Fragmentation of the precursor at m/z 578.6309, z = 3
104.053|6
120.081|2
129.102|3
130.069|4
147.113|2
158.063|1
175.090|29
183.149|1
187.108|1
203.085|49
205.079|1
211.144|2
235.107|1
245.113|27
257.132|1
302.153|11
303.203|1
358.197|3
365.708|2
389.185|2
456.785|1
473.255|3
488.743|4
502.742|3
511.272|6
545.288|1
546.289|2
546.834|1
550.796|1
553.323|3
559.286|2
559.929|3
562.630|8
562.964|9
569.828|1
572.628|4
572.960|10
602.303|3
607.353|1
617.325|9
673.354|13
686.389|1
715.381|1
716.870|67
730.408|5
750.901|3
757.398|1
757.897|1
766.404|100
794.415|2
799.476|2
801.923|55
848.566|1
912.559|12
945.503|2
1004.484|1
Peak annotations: M immonium at 104.053, y1-H2O at 129.102, y1 at 147.113, a2 at 175.090, internal VS at 187.108, b2 at 203.085, b3 at 302.153, y3 at 303.203, y7++ at 365.708, b4 at 389.185, b8++ at 502.742, y13+++ at 511.272, y5 at 546.289, b9++ at 559.286, precursor-H2O+++ at 572.628, precursor-NH3+++ at 572.960, y6 at 617.325, y11++ at 673.354, y12++ at 716.870, y7 at 730.408, y13-H2O++ at 757.398, y13-NH3++ at 757.897, y13++ at 766.404, y14++ at 801.923, b8 at 1004.484
First choice: MAVSWRSWLANEGVK
Conf.: 99%
Modified residues: none; Molecular formula: C78H120N22O21S; Monoisotopic mass: 1732.8719 Da; Error: -0.6 ppm; Backbone bonds with an ion: 9 of 14; Measured neutral mass: 1732.871 Da; Stretches of unproven order: W5-W8, N11-E12, G13-V14

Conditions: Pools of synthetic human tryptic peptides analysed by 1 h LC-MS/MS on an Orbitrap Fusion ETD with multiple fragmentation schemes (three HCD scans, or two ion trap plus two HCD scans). Ions fragmented via HCD. Sample: chemically synthesised peptides.